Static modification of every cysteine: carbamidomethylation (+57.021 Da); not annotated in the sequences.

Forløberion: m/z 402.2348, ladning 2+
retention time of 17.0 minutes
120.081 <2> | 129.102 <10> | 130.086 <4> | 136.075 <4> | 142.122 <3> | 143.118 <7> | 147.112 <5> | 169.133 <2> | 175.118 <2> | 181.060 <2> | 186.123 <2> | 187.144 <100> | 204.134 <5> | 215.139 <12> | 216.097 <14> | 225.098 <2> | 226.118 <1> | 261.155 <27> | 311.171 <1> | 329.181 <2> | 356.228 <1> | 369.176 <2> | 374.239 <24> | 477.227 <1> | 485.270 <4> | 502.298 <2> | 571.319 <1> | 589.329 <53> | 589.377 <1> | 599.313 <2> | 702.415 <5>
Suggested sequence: TLSQIGGK
Confidence in the match: near certain
Calculated monoisotopic mass: 802.4549 Da
Error: +0.2 ppm
Bonds covered: 7 of 7
Protein: 1,3-beta-glucan synthase component FKS1 (FKS1, P38631)
Precursor neutral mass: 802.455 Da
Stretches of unproven order: none
Fragment annotation:
147.11,y1
204.13,y2
261.16,y3
374.24,y4
502.30,y5
589.33,y6
702.42,y7
215.14,b2
129.10,y1-H2O
130.09,y1-NH3
186.12,y2-H2O
356.23,y4-H2O
485.27,y5-NH3
571.32,y6-H2O
187.14,a2
216.10,int SQ
311.17,int LSQ-H2O
329.18,int LSQ

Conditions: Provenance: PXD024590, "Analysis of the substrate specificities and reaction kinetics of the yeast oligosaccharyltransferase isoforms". The sample is from Saccharomyces cerevisiae. Sample conditions: strain: BY4742 derivative; material: purified oligosaccharyltransferase complex; genotype: OST3 complex only (ost6 deletion, OST3 overexpression, OST4-1D4 tag); extract: tryptic peptides, EndoH deglycosylated. Digestion protease: trypsin. Which instrument and fragmentation? Q Exactive and HCD.